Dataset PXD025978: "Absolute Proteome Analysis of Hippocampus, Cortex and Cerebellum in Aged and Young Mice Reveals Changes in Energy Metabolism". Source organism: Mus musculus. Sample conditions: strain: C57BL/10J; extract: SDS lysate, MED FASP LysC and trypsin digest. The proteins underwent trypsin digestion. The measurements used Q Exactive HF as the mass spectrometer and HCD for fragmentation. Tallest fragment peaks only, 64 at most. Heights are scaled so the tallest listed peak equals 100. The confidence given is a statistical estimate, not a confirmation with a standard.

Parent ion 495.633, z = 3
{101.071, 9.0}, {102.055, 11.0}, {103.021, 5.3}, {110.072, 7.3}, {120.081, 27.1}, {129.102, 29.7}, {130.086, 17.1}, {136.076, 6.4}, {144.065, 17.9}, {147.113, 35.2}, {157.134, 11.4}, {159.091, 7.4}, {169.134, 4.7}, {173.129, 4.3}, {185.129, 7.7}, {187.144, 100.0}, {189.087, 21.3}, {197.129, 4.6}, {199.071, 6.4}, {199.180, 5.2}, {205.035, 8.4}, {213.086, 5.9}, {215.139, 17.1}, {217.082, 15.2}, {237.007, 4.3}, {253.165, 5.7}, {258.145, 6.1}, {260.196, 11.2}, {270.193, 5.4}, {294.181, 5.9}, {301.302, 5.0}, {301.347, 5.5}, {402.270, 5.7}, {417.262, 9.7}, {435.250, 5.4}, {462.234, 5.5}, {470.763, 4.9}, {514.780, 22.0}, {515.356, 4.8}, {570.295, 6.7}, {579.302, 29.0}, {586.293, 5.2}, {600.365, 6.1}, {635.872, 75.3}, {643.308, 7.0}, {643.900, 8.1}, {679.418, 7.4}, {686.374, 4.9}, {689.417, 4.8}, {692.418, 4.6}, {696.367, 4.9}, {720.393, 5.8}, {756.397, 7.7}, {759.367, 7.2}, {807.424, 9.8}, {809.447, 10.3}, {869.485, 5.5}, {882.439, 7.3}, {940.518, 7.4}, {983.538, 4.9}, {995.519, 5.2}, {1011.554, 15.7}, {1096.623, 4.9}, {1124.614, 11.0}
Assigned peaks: 147.113 is y1; 260.196 is y2; 402.270 is y4; 515.356 is y5; 600.365 is y11^2; 635.872 is y12^2; 692.418 is y13^2; 215.139 is b2; 129.102 is y1-H2O; 130.086 is y1-NH3; 197.129 is b2-H2O; 187.144 is a2; 102.055 is Imm-E
Shortlist:
1) TIAARNTEILAALK (almost certain)
Bond coverage: 7 of 13
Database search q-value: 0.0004
Source protein: Protein MON2 homolog (Mon2, Q80TL7)
Location: 48-61
Observed mass: 1483.877 Da
Order taken from the database: A4-I9